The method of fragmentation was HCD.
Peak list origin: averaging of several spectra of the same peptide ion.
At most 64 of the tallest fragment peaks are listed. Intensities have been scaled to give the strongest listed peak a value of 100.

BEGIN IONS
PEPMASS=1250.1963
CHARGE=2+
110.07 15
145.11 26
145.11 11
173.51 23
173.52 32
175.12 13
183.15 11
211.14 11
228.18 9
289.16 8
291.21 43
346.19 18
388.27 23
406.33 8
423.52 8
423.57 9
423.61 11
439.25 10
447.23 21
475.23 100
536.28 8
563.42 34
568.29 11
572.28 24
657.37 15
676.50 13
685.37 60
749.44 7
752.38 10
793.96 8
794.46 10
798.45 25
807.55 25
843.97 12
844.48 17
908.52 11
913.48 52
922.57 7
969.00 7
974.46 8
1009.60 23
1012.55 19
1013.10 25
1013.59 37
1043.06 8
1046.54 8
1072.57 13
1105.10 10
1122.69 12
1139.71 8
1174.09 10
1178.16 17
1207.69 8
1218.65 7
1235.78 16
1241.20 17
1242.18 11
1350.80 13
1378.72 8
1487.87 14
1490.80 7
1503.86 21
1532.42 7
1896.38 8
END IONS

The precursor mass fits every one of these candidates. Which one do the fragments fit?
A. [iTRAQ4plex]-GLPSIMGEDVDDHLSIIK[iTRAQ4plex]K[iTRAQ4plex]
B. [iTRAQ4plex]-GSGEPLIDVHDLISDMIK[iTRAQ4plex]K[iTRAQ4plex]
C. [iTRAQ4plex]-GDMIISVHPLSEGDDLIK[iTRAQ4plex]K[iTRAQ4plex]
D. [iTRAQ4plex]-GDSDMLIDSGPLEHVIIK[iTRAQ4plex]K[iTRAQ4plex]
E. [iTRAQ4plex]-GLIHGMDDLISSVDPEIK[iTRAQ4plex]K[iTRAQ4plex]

Choice B, [iTRAQ4plex]-GSGEPLIDVHDLISDMIK[iTRAQ4plex]K[iTRAQ4plex].

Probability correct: 0.99
Peaks accounted for: 475.23 (b4); 685.37 (b6); 913.48 (b8); 291.21 (y1); 1013.59 (y15^2+ 13C); 563.42 (y2); 145.11 (whole tag); 798.45 (b7); 1013.10 (y15^2+); 807.55 (y4); 572.28 (b5); 1009.60 (y6); 447.23 (a4); 1012.55 (b9); 346.19 (b3); 1241.20 (precursor-H2O^2+); 1235.78 (y8); 110.07 (Imm-H); 657.37 (a6); 1487.87 (y10); 676.50 (y3); 1350.80 (y9); 1122.69 (y7); 211.14 (internal-PL); 183.15 (internal-PL-CO); 1105.10 (b18^2+); 794.46 (y11^2+ 13C); 439.25 (internal-PLID); 289.16 (b2); 793.96 (y11^2+); 922.57 (y5); 1490.80 (b13); 969.00 (b17^2+)